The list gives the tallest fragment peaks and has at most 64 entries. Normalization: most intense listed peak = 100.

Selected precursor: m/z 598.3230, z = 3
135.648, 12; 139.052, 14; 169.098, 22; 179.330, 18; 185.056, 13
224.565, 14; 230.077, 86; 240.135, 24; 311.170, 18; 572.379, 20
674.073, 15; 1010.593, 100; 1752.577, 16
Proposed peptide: DNAPAAATAPAAAQPTVKK
Conf.: 0.60
Next best: none found
Measured neutral mass: 1791.947 Da
Assignments:
ion	m/z
int. AP	169.098
b2	230.077
int. APA	240.135
int. APAA	311.170
y5	572.379
y10	1010.593

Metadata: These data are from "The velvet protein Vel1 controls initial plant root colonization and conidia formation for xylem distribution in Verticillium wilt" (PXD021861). Organism(s): Verticillium dahliae JR2. Sample details: strain: JR2; material: mycelium; medium: potato dextrose medium; time: 72 h growth; extract: GFP-Trap affinity pull-down. The proteins were cleaved with trypsin. Which instrument? Q Exactive HF. Note that fragments of known charge are reported as if singly charged.